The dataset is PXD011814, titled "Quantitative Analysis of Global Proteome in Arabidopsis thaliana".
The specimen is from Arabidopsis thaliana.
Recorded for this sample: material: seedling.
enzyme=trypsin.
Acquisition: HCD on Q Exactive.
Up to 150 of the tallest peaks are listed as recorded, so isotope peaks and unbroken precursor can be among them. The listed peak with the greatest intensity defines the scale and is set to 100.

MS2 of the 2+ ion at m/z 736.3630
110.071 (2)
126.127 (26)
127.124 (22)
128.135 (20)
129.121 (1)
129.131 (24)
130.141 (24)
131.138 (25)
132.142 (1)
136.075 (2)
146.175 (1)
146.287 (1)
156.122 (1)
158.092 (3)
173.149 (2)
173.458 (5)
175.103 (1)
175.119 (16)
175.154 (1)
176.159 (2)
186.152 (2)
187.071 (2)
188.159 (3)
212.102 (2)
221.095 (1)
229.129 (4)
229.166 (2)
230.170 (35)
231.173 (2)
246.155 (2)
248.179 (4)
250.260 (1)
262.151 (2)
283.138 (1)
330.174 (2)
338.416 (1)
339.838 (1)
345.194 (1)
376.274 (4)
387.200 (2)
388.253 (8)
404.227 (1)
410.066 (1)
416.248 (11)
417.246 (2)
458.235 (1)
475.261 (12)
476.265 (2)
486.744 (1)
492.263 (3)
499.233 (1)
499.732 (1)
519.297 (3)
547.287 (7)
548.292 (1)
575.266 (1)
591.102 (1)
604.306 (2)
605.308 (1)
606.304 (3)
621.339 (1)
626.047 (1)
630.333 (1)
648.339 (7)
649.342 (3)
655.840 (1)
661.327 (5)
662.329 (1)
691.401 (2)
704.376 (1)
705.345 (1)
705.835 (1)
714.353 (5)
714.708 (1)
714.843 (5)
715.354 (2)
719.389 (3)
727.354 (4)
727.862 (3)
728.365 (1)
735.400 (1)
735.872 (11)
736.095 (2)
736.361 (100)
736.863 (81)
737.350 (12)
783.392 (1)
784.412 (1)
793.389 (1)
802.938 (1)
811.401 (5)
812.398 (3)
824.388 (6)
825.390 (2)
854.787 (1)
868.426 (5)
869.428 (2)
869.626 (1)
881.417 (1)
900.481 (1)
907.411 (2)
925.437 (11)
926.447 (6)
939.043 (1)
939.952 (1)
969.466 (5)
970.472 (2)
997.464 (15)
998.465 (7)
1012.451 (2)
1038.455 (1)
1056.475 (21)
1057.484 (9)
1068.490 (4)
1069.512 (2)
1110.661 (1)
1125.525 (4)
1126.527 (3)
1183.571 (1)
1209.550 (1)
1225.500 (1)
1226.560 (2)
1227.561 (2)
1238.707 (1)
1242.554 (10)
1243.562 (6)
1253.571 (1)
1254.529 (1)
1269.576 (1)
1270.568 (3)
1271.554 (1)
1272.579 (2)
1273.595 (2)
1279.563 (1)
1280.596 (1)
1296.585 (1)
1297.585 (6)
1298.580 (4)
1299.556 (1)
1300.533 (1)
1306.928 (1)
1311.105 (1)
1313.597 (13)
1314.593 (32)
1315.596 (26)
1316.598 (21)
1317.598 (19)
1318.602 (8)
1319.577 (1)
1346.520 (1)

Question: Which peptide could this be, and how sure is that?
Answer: [+229.1629]-WMTYGEAGTAR (0.99)

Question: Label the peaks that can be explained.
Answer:
prec++ 736.361
prec++ M+1 736.863
cleaved tag 230.170
tag reporter 126.127
tag reporter 131.138
tag reporter 130.141
tag reporter 129.131
tag reporter 127.124
y10 1056.475
tag reporter 128.135
y1 175.119
b6 997.464
y5 475.261
y9 925.437
b1 416.248
y10 M+1 1057.484
a1 388.253
b2 547.287
b3 648.339
b6 M+1 998.465
y8 824.388
y9 M+1 926.447
b4 811.401
b5 868.426
y7 661.327
a6 969.466
b8 1125.525
prec-H2O++ 727.354
b7 1068.490
y2-NH3 229.129
b8 M+1 1126.527
b4 M+1 812.398
y1-NH3 158.092
prec-H2O++ M+1 727.862
a2 519.297
b3 M+1 649.342
y6 604.306
cleaved tag M+1 231.173
y4-NH3 387.200
b5 M+1 869.428
immonium Y 136.075
y5 M+1 476.265
b9 1226.560
b9 M+1 1227.561
a6 M+1 970.472
internal-GE 187.071
y2 246.155
y8 M+1 825.390
y3-NH3 330.174
b2 M+1 548.292
b3-H2O 630.333
prec-H2O++ M+2 728.365
tag reporter M+1 132.142
b4-H2O 793.389
y4 404.227
y7 M+1 662.329
y5-NH3 458.235
y10-H2O 1038.455
y6 M+1 605.308

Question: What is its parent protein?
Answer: Long chain acyl-CoA synthetase 6, peroxisomal (LACS6, Q8LPS1), residues 118 to 128 (shared; other genes: 1).

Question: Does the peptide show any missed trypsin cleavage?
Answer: Count: 0.

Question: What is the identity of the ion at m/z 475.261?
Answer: The m/z 475.261 peak is y5, meaning the last 5 residues (AGTAR), charge 1+.